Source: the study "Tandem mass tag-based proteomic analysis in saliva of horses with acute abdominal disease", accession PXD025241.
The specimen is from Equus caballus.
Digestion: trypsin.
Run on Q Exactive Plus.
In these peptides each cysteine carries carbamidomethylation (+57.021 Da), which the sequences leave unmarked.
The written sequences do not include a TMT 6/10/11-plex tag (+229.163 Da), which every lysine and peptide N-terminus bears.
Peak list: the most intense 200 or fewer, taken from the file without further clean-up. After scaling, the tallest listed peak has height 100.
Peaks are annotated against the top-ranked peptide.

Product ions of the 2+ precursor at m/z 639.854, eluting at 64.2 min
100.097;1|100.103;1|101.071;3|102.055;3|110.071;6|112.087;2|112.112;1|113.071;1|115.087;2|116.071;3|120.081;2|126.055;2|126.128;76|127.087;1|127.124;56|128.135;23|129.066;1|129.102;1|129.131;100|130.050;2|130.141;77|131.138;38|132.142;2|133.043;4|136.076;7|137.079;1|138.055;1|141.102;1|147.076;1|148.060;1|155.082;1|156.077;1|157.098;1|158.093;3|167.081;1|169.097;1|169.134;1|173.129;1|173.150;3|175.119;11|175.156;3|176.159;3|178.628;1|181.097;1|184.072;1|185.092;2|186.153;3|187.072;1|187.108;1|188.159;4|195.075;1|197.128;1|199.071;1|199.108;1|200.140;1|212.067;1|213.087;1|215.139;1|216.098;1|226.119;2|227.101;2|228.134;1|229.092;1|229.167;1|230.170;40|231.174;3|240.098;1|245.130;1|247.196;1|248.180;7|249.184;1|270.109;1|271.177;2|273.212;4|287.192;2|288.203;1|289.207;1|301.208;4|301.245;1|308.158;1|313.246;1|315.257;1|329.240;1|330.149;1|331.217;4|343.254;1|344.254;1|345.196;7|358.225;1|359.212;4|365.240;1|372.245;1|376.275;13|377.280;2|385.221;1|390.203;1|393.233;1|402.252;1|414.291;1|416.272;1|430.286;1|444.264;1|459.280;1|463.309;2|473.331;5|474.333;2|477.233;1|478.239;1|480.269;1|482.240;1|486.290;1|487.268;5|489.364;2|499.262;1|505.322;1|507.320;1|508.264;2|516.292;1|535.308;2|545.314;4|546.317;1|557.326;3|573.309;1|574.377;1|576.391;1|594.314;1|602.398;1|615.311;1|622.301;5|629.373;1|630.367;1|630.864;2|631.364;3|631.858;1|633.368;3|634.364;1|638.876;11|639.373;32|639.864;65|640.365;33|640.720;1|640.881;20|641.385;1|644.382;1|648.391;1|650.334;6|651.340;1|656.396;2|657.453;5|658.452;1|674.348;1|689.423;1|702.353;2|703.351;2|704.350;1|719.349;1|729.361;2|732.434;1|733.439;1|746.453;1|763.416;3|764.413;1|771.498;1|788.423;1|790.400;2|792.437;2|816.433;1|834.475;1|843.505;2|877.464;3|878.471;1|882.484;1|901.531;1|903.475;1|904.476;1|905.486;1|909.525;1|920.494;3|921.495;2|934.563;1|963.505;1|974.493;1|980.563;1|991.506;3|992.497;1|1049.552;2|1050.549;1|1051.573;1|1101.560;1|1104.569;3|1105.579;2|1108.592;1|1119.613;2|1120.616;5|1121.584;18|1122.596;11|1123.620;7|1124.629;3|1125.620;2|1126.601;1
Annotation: 101.07: Imm-Q; 102.06: Imm-E; 112.09: Imm-R-NH3; 126.13: tag reporter; 127.12: tag reporter; 128.14: tag reporter; 129.13: tag reporter; 130.14: tag reporter; 131.14: tag reporter; 132.14: tag reporter M+1; 136.08: Imm-Y; 137.08: Imm-Y M+1; 158.09: y1-NH3; 175.12: y1; 230.17: intact tag; 231.17: intact tag M+1; 271.18: y2-NH3; 288.20: y2; 331.22: a1; 359.21: b1; 385.22: y3-NH3; 402.25: y3; 459.28: a2; 487.27: b2; 499.26: y4-NH3; 516.29: y4; 629.37: y5; 650.33: b3; 651.34: b3 M+1; 763.42: b4; 764.41: b4 M+1; 792.44: y6; 877.46: b5; 878.47: b5 M+1; 903.48: y7-NH3; 904.48: y7-NH3 M+1; 920.49: y7; 921.50: y7 M+1; 963.51: a6; 974.49: b6-NH3; 991.51: b6
Assignment: EQYINNLR 0.99
Formula: C53[13C]4H92N15[15N]O17
Calculated mass: 1277.6931 Da
Stretches of unproven order: none